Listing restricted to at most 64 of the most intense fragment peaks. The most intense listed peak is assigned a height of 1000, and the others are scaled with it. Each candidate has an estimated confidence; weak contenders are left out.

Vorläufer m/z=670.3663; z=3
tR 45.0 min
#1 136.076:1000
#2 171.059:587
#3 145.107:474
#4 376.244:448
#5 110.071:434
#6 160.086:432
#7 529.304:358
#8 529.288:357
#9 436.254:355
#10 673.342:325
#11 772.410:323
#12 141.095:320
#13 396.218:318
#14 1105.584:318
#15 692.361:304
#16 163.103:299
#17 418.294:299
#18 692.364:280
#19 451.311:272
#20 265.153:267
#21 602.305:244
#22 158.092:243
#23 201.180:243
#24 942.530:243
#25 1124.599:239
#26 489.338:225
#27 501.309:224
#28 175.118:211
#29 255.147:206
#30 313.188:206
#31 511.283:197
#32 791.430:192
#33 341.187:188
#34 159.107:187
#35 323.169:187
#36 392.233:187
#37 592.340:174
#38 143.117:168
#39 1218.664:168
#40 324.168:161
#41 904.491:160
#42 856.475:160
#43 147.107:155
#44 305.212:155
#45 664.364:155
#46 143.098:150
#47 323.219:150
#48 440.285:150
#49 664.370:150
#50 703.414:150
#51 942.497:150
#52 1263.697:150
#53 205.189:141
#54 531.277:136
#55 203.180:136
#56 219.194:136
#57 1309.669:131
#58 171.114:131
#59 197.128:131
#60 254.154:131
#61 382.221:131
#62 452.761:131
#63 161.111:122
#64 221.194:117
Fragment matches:
110.07 Imm-H
136.08 Imm-Y
143.12 internal GL-28
158.09 y_1-17
171.11 internal GL
175.12 y_1
255.15 y_2-17
265.15 b_2^2
305.21 whole tag
382.22 y_3-18
396.22 b_4^2
452.76 b_5^2
501.31 a_2
511.28 b_2-18
529.30 b_2
602.31 y_5
664.36 precursor-18^3
664.37 a_3
673.34 y_6
692.36 b_3
772.41 y_7
791.43 b_4
1105.58 y_10
1124.60 b_7
1218.66 y_11
Possible identities:
* [iTRAQ8plex]-SHYVLYGLVAAMQPR - 99%
PTMs: an iTRAQ 8-plex tag on the N-terminus
Monoisotopic mass: 2008.0871 Da
Error: -5.0 ppm
Explained intensity: 43%
Cleavages seen: 9 of 14
Source protein: 26S proteasome non-ATPase regulatory subunit 2 (Psmd2, Q8VDM4)
Position in protein: 814-828
Order taken from the database: S1-H2, Y6-G7, A11-P14

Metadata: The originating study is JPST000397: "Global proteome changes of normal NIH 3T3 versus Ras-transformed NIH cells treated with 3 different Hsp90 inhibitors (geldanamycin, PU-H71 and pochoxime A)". Sample species: Mus musculus. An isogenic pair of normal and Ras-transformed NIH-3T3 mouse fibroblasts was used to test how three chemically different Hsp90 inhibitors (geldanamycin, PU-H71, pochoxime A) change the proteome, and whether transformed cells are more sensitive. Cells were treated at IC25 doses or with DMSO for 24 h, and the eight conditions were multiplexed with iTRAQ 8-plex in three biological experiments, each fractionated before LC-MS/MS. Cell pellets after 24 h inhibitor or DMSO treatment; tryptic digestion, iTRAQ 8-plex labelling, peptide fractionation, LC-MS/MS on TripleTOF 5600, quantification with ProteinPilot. Conditions of this sample: material: cultured fibroblast cells; time: 24 h treatment; medium: DMEM with 10% fetal bovine serum; mixed in run: normal NIH-3T3 and Ras-transformed NIH-3T3 cells treated with vehicle (DMSO), geldanamycin, PU-H71 or pochoxime A. The digesting enzyme was trypsin. MS used: TripleTOF 5600.